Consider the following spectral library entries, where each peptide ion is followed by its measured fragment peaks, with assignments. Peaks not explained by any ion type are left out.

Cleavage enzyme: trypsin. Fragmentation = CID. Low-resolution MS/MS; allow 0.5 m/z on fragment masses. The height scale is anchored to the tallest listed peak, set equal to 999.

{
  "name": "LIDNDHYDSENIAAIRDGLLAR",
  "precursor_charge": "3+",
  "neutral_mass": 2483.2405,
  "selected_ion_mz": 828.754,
  "peakList": [[753.67, 999, "y20(3+)"], [889.14, 559, "y16(2+)"], [750.09, 518, "y14(2+)"], [807.63, 506, "y15(2+)"], [715.26, 431, "b12(2+) or y19(3+)"], [1129.74, 327, "y20(2+)"], [529.19, 241, "y5"], [786.73, 132, "b14(2+)"], [708.23, 125, "b6"], [1015.09, 119, "y18(2+)"], [641.89, 110, "y12(2+)"], [978.68, 106, "b17(2+)"], [1072.16, 97, "y19(2+)"], [823.09, 93, "parent-H2O(3+)"], [1155.63, 84, "b21(2+)"], [530.29, 77, "y5+i"], [986.30, 77, "b8"], [709.24, 66, "b6+i"]]
}
Estimated probability: 99%

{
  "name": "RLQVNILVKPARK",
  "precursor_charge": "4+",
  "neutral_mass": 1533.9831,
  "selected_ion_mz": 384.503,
  "peakList": [[406.37, 999, "y7(2+)"], [349.82, 587, "y6(2+)"], [463.07, 556, "y8(2+)"], [519.93, 387, "y9(2+)"], [398.20, 280, "b3"], [362.69, 154, "b6(2+)"], [309.10, 146, "y8(3+)"], [611.34, 128, "b5"], [306.48, 115, "b5(2+)"], [497.25, 113, "b4"], [419.58, 92, "b7(2+)"], [270.12, 53, "b2"]]
}
Estimated probability: 99%